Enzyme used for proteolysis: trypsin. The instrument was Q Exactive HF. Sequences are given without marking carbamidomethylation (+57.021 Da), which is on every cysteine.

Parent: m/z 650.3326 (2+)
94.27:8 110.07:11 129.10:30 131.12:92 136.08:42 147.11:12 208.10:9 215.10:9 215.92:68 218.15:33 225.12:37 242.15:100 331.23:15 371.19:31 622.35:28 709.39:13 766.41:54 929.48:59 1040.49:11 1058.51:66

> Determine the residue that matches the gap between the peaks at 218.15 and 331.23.
The residue matching the gap of 113.08 is leucine or isoleucine (L/I), residue mass 113.08.

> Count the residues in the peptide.
12 residues long.

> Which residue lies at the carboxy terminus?
Lysine, symbol K.

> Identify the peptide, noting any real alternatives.
LQEYGSGSFIAK (very strong)

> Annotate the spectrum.
mz,ion
129.10,y1-H2O+
136.08,Y immonium
147.11,y1+
218.15,y2+
225.12,b2-NH3+
242.15,b2+
331.23,y3+
371.19,b3+
709.39,y7+
766.41,y8+
929.48,y9+
1040.49,y10-H2O+
1058.51,y10+

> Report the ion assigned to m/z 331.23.
m/z 331.23, ion y3+, the last 3 residues (IAK), charge 1+.

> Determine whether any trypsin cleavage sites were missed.
No missed sites.